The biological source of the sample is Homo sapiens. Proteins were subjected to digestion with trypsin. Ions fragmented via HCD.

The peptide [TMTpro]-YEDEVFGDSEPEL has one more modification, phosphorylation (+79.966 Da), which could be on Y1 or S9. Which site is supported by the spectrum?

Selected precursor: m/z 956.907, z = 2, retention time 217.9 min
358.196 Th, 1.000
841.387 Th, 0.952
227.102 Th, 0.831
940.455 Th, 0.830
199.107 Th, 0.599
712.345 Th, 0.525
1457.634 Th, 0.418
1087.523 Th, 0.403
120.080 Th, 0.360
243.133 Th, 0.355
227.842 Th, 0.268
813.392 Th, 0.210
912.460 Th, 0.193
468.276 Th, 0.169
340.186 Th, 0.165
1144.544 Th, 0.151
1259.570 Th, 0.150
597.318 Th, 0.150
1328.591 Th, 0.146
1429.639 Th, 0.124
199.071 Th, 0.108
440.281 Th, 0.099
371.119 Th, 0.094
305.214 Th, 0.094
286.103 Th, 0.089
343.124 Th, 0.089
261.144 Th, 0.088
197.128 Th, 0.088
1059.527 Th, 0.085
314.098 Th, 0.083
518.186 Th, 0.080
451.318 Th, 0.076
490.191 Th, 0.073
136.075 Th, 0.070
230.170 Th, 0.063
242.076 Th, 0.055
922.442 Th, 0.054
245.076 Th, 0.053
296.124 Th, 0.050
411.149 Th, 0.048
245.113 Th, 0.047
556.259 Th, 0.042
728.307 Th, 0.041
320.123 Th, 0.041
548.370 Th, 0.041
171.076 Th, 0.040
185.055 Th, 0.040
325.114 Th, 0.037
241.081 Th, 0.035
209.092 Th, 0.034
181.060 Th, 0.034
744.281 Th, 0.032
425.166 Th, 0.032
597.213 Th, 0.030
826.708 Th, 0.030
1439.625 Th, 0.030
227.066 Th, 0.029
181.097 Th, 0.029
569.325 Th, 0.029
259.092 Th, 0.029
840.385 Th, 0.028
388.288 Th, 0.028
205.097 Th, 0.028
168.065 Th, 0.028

The peptide is [TMTpro]-YEDEVFGDS[Phospho]EPEL, with the modification on S9. b3 at 712.345, b4 at 841.387 and b5 at 940.455 can be matched with the modification on S9, but not with it on Y1.

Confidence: 99%
Peak identities:
ion	m/z
immonium F	120.08
immonium Y	136.08
int(EP-CO)	199.11
int(FG)	205.10
int(EP-H2O)	209.09
int(ED-H2O)	227.07
int(EP)	227.10
y2-H2O	243.13
int(ED)	245.08
y2	261.14
intact tag	305.21
int(FGD)	320.12
y3-H2O	340.19
y3	358.20
a1	440.28
b1	468.28
y5-H3PO4	556.26
a2	569.33
b2	597.32
b3	712.35
y7-H3PO4	728.31
a4	813.39
b4	841.39
a5	912.46
b5-H2O	922.44
b5	940.46
a6	1059.53
b6	1087.52
b7	1144.54
b8	1259.57
b9-H3PO4	1328.59
b10-H3PO4	1457.63